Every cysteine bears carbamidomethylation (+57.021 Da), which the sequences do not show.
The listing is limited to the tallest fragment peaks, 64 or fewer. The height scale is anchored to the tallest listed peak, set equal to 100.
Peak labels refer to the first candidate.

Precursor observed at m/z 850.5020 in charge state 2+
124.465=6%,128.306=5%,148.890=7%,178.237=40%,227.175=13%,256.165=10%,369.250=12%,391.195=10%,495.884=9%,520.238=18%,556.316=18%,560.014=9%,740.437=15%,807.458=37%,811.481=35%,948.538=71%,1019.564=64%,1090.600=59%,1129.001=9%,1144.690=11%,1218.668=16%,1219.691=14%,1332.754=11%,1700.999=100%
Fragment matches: 556.316 [y6+], 740.437 [y8+], 811.481 [y9+], 948.538 [y10+], 1019.564 [y11+], 1090.600 [y12+], 1218.668 [y13+], 227.175 [b2+], 369.250 [b4+], 1144.690 [b12+], 256.165 [int LAA]
Leading candidate: LLAALQAAHAALPAAAAR
Chance of being right: 0.99
Calculated monoisotopic mass: 1698.9893 Da; Matched intensity: 54%; Bonds covered: 9 of 17; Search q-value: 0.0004; Protein: Programmed cell death 6-interacting protein (LOC113493341, A0A7E5VFQ6); Protein positions: 642-659; Organism: Trichoplusia ni; Measured neutral mass: 1698.989 Da; Residues whose order the peaks leave open: A11-L12, P13-R18

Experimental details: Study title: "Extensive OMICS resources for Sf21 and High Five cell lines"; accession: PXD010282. Species in the dataset: Spodoptera frugiperda and Trichoplusia ni. The sample: strain: High Five; material: cells; extract: tryptic peptides, high pH reversed-phase prefractionated; method: MaxQuant Andromeda peak list, HCD FTMS. Digest: trypsin. Charge deconvolution was applied to those fragments whose charge was readable.